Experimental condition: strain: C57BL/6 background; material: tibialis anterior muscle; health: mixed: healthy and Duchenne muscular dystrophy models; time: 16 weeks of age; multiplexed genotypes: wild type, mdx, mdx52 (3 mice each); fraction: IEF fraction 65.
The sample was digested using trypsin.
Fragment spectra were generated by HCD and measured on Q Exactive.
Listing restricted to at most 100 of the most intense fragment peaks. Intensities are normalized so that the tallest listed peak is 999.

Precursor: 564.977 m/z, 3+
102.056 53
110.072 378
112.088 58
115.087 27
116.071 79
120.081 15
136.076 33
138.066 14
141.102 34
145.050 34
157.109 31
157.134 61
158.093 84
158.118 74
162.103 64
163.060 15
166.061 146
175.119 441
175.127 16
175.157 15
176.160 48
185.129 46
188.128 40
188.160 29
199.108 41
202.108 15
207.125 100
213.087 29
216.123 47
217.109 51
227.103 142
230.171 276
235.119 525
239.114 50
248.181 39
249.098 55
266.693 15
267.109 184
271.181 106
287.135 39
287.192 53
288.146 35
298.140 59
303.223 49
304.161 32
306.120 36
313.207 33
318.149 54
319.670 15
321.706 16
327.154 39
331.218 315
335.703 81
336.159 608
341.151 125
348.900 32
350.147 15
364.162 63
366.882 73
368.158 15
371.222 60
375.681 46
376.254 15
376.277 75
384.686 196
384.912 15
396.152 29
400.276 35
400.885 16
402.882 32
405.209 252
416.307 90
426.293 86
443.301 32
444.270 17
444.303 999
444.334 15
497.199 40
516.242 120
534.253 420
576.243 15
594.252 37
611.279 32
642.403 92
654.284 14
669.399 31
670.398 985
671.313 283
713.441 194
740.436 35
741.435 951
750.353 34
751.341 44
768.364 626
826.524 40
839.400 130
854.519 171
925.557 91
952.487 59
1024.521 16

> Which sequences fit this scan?
(+229.16)-TLPEALAPHETER (confidence 99%)

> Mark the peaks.
175.119 y1 | 304.161 y2 | 405.209 y3 | 534.253 y4 | 671.313 y5 | 336.159 y5^2 | 768.364 y6 | 384.686 y6^2 | 839.400 y7 | 952.487 y8 | 331.218 b1 | 444.303 b2 | 670.398 b4 | 741.435 b5 | 854.519 b6 | 925.557 b7 | 157.109 y1-H2O | 158.093 y1-NH3 | 287.135 y2-NH3 | 516.242 y4-H2O | 654.284 y5-NH3 | 327.154 y5-H2O^2 | 750.353 y6-H2O | 751.341 y6-NH3 | 375.681 y6-H2O^2 | 426.293 b2-H2O | 303.223 a1 | 416.307 a2 | 642.403 a4 | 713.441 a5 | 826.524 a6 | 157.134 int(AL-CO) | 185.129 int(AL) | 199.108 int(PE-CO) | 207.125 int(PH-CO) | 227.103 int(PE) | 235.119 int(PH) | 239.114 int(HE-CO) | 249.098 int(HE-H2O) | 267.109 int(HE) | 298.140 int(PEA) | 350.147 int(HET-H2O) | 364.162 int(PHE) | 368.158 int(HET) | 497.199 int(HETE) | 594.252 int(PHETE) | 102.056 Imm-E | 110.072 Imm-H | 112.088 Imm-R-NH3 | 230.171 whole tag

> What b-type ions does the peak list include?
b1, b2, b4, b5, b6 and b7.

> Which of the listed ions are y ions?
y1, y2, y3, y4, y5, y6, y7 and y8.

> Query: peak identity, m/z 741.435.
The signal at m/z 741.435 is annotated b5: the first 5 residues (TLPEA), charge 1+.

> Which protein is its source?
NAD-dependent protein deacylase sirtuin-5, mitochondrial (Sirt5, Q8K2C6), residues 296 to 308.